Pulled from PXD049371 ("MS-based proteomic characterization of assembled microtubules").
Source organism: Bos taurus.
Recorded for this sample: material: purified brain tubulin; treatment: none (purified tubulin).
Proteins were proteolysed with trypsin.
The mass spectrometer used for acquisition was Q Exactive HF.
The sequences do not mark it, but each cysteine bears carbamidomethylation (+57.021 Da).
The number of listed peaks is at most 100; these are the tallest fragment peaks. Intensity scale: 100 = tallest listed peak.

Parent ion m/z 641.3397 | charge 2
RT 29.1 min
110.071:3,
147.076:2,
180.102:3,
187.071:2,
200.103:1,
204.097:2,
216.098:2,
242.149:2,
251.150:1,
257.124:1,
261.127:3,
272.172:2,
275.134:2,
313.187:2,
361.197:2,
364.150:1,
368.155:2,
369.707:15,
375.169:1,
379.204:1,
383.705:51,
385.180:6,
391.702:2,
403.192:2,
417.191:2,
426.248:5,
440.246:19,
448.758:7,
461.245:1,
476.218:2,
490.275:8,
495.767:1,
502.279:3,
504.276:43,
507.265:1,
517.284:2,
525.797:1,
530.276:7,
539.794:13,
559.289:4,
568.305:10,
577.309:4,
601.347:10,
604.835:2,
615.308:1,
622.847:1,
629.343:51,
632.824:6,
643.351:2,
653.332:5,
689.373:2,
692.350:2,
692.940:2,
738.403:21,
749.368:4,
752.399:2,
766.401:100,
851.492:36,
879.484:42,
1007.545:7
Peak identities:
ion	m/z
b6+	766.401
b5+	629.343
b6++	383.705
b8++	504.276
b7+	879.484
a7+	851.492
a6+	738.403
b7++	440.246
b9++	539.794
a5+	601.347
b10++	568.305
b4+	530.276
b8+	1007.545
parent-NH3++	632.824
y4-H2O+	385.180
y6+	653.332
b6-NH3+	749.368
a4+	502.279
immonium H	110.071
y2+	204.097
y7+	752.399
y4+	403.192
internal LQ	242.149
b3+	417.191
internal LQA	313.187
y3+	275.134
y2-NH3+	187.071
y1+	147.076
y3-H2O+	257.124
internal QA	200.103
b8-NH3++	495.767
internal HL	251.150
Rank 1: MREIVHLQAGQ (prob. 50%) / MREIVHIQAGQ (prob. 50%)
The I/L forms fit the peaks equally well.
Precursor neutral mass: 1280.665 Da